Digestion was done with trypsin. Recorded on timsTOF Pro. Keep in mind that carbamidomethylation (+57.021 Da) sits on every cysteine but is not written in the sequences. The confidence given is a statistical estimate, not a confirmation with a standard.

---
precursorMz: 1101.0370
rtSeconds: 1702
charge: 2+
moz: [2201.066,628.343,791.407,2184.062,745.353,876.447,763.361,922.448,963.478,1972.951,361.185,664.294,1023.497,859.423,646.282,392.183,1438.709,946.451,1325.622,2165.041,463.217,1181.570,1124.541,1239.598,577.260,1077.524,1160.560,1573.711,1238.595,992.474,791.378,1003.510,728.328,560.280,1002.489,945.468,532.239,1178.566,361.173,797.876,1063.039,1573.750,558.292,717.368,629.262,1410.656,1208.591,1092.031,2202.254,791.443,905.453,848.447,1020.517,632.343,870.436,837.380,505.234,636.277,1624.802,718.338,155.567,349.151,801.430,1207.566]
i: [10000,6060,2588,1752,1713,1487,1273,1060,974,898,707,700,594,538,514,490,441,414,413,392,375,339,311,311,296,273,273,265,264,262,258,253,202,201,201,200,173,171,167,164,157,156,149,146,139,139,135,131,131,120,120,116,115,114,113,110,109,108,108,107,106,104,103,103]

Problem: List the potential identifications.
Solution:
  DLYANSVLSGGTTMYPGIADR, almost certain, 99%

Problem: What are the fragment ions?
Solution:
y3 361.185
y6 628.343
y7 791.407
y8 922.448
y9 1023.497
y10 1124.541
y11 1181.570
y12 1238.595
y13 1325.622
y14 1438.709
y16 1624.802
y18++ 905.453
y19 1972.951
b3 392.183
b4 463.217
b5 577.260
b6 664.294
b7 763.361
b8 876.447
b9 963.478
b10 1020.517
b11 1077.524
b12 1178.566
b14 1410.656
b15 1573.711
b6-H2O 646.282
b7-H2O 745.353
b8-NH3 859.423
b9-H2O 945.468
b9-NH3 946.451
b10-H2O 1002.489
b12-H2O 1160.560
parent-H2O++ 1092.031
parent 2201.066
YAN internal 349.151
y12 13C 1239.598

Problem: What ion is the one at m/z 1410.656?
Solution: That peak, m/z 1410.656, is b14: the first 14 residues (DLYANSVLSGGTTM), charge 1+.

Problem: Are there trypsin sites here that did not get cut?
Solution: Count: 0.